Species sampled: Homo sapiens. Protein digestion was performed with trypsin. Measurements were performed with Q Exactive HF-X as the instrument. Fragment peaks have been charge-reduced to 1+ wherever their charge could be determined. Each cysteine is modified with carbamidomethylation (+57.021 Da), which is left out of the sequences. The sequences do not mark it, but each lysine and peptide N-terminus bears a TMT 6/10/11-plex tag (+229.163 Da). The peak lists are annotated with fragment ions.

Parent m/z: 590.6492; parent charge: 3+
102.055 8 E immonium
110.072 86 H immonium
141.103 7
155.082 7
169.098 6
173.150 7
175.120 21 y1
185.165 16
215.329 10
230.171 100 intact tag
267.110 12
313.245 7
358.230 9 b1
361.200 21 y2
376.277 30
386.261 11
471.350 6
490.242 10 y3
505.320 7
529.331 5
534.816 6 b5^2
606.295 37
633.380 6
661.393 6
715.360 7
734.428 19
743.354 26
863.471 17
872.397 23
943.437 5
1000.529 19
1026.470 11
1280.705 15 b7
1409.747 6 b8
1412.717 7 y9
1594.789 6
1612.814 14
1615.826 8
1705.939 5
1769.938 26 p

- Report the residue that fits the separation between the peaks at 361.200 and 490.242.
  The gap comes to 129.042. The residue that fits is glutamate (E), residue mass 129.043.

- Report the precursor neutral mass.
  1768.926 Da, where the mass equals 3 times (m/z − 1.00728).

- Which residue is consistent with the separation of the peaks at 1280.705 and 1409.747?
  Between the peaks lies a gap of 129.042, matching glutamate (E), for which the residue mass is 129.043.

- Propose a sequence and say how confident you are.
  - QHESKPDEWR | 0.99

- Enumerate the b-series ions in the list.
  b1, b5, b7 and b8.

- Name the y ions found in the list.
  y1, y2, y3 and y9.

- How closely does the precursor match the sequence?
  theoretical_mz=590.6494; error=-0.3 ppm.

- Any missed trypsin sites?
  No missed sites.